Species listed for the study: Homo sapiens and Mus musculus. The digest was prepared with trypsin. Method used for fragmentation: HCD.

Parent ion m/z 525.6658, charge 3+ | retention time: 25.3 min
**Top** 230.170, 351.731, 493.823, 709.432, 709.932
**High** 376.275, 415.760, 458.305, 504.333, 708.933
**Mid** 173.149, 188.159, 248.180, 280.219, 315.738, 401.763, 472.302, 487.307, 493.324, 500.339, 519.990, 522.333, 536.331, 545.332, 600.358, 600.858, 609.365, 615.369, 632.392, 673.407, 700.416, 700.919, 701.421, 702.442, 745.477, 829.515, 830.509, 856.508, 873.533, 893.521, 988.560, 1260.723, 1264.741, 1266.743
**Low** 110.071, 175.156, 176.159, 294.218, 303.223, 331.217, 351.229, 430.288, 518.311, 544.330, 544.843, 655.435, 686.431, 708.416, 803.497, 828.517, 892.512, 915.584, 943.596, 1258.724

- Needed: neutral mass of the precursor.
  In daltons, 1573.976, from (m/z − 1.00728) × 3.

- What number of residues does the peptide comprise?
  Length: 7 residues.

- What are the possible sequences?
  (tmt)-K(tmt)DQLQQK(tmt) [near certain]

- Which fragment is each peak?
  {"230.170": "whole tag", "294.218": "b1^2+", "351.731": "b2^2+", "376.275": "y1", "415.760": "b3^2+", "472.302": "b4^2+", "487.307": "y2-17", "504.333": "y2", "519.990": "prec-17^3+", "536.331": "b5^2+", "600.358": "b6^2+", "600.858": "b6^2+ iso1", "615.369": "y3-17", "632.392": "y3", "745.477": "y4", "830.509": "b3", "856.508": "y5-17", "873.533": "y5", "943.596": "b4", "988.560": "y6"}

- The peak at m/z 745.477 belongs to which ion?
  m/z 745.477, ion y4, the last 4 residues (LQQK), charge 1+.

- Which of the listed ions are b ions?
  b1, b2, b3, b4, b5 and b6.

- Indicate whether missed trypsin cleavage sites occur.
  1; cleavage was missed after K1.

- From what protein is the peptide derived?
  WD repeat-containing protein 18 (WDR18, Q9BV38, Homo sapiens), residues 70 to 76 (not unique: other genes encoding it, 1).